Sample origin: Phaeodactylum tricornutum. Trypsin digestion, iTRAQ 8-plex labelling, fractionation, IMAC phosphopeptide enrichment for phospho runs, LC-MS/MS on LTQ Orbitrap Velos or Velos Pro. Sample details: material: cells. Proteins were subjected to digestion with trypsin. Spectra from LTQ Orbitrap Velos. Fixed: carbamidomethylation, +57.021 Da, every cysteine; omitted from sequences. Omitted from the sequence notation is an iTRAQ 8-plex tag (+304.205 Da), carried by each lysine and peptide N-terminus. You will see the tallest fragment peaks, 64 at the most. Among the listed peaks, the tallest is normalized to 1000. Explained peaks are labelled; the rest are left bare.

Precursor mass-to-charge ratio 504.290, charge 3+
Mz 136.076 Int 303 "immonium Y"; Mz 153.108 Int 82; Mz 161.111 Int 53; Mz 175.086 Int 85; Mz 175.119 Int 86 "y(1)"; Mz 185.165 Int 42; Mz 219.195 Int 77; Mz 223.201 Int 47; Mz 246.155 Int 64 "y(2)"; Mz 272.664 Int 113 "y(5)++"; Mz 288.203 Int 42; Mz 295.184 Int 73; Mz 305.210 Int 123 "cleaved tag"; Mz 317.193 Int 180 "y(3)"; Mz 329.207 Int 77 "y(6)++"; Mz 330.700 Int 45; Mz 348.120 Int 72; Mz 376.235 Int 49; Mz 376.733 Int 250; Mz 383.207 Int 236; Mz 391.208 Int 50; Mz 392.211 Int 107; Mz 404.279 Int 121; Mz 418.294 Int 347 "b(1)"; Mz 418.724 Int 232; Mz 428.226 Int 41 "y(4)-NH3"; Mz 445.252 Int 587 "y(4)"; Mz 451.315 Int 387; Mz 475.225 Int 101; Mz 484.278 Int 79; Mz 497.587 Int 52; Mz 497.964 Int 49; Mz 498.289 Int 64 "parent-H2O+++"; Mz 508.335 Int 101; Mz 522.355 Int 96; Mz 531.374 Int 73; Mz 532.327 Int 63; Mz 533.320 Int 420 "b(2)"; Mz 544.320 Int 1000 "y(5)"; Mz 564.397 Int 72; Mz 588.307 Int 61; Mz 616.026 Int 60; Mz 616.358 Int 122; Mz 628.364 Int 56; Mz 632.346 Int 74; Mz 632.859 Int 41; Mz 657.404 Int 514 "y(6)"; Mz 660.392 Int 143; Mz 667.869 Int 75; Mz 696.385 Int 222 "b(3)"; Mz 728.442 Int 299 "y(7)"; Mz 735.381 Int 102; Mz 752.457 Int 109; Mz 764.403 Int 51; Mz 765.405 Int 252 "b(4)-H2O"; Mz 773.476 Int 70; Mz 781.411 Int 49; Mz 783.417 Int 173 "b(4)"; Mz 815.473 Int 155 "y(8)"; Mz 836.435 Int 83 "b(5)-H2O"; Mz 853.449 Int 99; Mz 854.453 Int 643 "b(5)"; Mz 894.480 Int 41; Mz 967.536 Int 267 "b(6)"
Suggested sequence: LDYSAIVQAAR
Assignment confidence: almost certain, 99%
Alternative assignments: -
Elemental formula: C60[13C]7H111N18[15N]O20
Calculated mass: 1509.8458 Da
Explained intensity: 61%
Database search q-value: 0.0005
Protein match: Multifunctional methyltransferase subunit TRM112-like protein (PHATRDRAFT_11462, B7FV49)
Species: Phaeodactylum tricornutum
Precursor neutral mass: 1509.848 Da
Residues whose order the peaks leave open: none